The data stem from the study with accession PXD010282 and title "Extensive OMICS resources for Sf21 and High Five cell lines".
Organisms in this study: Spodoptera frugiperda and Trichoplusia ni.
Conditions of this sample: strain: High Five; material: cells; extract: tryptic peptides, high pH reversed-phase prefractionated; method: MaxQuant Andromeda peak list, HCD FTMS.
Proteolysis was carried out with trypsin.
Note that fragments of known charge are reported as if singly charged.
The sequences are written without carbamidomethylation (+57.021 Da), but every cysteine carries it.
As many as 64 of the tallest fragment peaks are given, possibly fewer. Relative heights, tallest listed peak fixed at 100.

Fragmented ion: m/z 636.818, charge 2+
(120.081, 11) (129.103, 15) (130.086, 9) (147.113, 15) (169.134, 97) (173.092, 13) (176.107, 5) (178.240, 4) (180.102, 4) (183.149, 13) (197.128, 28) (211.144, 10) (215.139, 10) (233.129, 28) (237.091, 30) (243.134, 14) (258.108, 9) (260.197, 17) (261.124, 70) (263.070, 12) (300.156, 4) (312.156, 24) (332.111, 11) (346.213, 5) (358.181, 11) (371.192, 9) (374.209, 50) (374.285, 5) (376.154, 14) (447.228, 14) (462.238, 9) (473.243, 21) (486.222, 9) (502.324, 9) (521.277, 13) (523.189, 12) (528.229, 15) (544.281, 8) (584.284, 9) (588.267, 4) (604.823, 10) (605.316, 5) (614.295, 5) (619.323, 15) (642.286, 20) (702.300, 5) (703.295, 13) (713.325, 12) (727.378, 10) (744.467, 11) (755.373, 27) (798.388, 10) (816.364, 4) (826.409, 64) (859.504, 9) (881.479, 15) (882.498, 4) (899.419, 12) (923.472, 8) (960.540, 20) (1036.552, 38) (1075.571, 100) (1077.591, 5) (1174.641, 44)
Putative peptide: IEFDHLAPLM[Oxidation]A - 99%
Molecular formula: C58H89N13O17S; Matched intensity: 26%; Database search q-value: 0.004; Observed mass: 1271.621 Da; Specificity: one end was not made by the enzyme
Peak assignments: 826.409: b7; 1036.552: b9; 237.091: y2; 755.373: b6; 642.286: b5; 447.228: y4; 243.134: b2; 173.092: y2-CH4SO; 358.181: int(PLM[Oxidation]); 120.081: imm. F; 727.378: a6; 604.823: precursor-CH4SO(2+); 215.139: a2; 462.238: b8(2+); 923.472: b8; 614.295: a5